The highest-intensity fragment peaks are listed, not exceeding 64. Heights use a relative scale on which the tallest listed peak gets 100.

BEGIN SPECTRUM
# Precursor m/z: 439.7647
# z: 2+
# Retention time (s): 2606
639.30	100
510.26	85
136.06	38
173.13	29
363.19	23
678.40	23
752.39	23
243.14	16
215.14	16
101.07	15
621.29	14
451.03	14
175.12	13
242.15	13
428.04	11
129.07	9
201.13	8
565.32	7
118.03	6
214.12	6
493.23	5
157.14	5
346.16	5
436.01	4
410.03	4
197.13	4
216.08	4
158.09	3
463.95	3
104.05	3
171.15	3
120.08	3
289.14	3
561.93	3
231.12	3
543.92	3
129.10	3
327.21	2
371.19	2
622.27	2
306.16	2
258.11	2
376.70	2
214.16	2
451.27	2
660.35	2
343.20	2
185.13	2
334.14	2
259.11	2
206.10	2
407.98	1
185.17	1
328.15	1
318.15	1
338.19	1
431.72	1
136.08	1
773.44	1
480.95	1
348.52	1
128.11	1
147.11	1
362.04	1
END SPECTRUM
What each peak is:
mz,ion
175.12,y1
338.19,y2
451.27,y3
565.32,y4
678.40,y5
201.13,b2
158.09,y1-NH3
173.13,a2
136.08,Imm-Y
Potential peptides:
1. TVLNLYR (very strong, 99%)
PTMs: none | Molecular formula: C40H67N11O11 | Theoretical neutral mass: 877.5022 Da | Matched intensity: 16% | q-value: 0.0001 | Neutral mass: 877.515 Da | Residues whose order the peaks leave open: T1-V2
Another precursor seems to contribute: GAIEFGMR, 2+, precursor 440.73. Ions: b2 129.07, b3 242.15, y2 306.16, y3 363.19, y4 510.26, y5 639.30, y6 752.39

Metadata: The sample: material: bacterial cells; medium: meat simulation medium; time: exponential growth phase. Proteins were digested with trypsin. Note that the data were acquired on Q Exactive HF-X with HCD fragmentation.